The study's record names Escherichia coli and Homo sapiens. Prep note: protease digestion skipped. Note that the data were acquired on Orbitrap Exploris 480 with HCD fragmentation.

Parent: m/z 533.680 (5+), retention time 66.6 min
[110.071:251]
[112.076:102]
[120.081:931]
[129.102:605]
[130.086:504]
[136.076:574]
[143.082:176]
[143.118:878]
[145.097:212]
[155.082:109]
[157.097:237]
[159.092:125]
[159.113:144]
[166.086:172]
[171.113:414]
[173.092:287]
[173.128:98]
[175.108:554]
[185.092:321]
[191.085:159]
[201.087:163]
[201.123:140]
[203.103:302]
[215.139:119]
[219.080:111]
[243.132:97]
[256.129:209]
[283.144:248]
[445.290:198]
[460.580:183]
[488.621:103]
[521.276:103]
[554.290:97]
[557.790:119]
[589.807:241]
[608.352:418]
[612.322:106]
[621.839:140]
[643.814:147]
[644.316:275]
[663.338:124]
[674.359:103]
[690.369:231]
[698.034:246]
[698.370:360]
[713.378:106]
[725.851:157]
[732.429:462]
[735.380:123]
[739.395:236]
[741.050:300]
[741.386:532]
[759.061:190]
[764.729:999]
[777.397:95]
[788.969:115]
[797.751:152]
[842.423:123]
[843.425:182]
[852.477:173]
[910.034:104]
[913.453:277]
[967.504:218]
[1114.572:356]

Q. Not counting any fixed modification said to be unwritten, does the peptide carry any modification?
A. Modifications to report: none.

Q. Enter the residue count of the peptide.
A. It contains 23 residues.

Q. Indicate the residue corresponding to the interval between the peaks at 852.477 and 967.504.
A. The observed gap, 115.027, agrees with the residue mass of aspartate (D), 115.027.

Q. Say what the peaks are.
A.
  110.071 imm(H)
  120.081 imm(F)
  136.076 imm(Y)
  143.118 int. AV-CO
  145.097 int. TA-CO
  155.082 int. TA-H2O
  159.092 imm(W)
  171.113 int. AV
  173.092 int. TA
  175.108 a2
  185.092 b2-H2O
  201.087 int. AE
  203.103 b2
  256.129 b3-H2O
  445.290 y4
  460.580 y11+++
  557.790 y9++
  608.352 y5
  621.839 y10++
  674.359 y16+++
  690.369 y11++
  698.034 y17+++
  698.370 y17+++ 13C
  739.395 y6
  741.050 y18+++
  741.386 y18+++ 13C
  764.729 y19+++
  797.751 y20+++
  852.477 y7
  967.504 y8
  1114.572 y9

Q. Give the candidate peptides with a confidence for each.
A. TTAVAEAWARLDHKFDLMYAKRA (prob. 99%)

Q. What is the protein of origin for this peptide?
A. Tubulin alpha-1C chain (TUBA1C, Q9BQE3, Homo sapiens), residues 381 to 403.